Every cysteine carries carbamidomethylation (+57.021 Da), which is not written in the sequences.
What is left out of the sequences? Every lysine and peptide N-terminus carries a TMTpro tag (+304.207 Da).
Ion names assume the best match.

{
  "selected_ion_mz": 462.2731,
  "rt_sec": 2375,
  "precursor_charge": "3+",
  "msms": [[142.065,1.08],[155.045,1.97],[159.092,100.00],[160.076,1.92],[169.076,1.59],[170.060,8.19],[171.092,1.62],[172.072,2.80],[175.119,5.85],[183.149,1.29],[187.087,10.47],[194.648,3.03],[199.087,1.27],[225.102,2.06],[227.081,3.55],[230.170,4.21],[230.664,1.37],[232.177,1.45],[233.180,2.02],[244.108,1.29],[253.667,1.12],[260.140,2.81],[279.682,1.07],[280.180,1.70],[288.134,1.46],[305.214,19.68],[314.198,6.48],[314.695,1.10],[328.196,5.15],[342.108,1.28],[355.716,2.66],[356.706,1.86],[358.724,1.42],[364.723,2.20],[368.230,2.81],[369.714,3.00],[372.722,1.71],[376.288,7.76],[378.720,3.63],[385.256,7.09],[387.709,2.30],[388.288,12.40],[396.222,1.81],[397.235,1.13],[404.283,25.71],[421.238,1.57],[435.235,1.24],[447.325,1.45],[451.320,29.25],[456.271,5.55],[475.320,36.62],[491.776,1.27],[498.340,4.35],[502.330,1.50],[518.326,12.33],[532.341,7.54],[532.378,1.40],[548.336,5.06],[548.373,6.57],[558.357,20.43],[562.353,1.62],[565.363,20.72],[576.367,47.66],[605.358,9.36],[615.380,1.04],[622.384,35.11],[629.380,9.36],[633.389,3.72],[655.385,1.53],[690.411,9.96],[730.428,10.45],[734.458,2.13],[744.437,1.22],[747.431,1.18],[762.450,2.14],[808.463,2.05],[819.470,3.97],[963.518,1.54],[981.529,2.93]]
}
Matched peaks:
| m/z | ion |
|---|---|
| 175.119 | y(1) |
| 305.214 | cleaved tag |
| 328.196 | b(4)^2 |
| 368.230 | y(3)-NH3 |
| 369.714 | b(5)-H2O^2 |
| 376.288 | a(1) |
| 378.720 | b(5)^2 |
| 385.256 | y(3) |
| 404.283 | b(1) |
| 435.235 | b(6)-H2O^2 |
| 456.271 | parent-H2O^3 |
| 491.776 | b(7)-H2O^2 |
| 498.340 | y(4) |
| 518.326 | b(3) |
| 629.380 | y(5) |
| 655.385 | b(4) |
| 730.428 | y(6) |
| 963.518 | y(9)-H2O |
| 981.529 | y(9) |
Rank 1: VGGHTMLPIR
Estimated confidence: 99%
PTMs: only the fixed ones
Calculated mass: 1383.7981 Da
Error: -0.5 ppm
Share of listed intensity explained: 23%
Backbone bonds with an ion: 7 of 9
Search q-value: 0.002

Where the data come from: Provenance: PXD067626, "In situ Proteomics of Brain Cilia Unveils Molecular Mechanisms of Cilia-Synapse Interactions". Sampled organism(s): Mus musculus. The peptides result from digestion with trypsin. These are HCD spectra.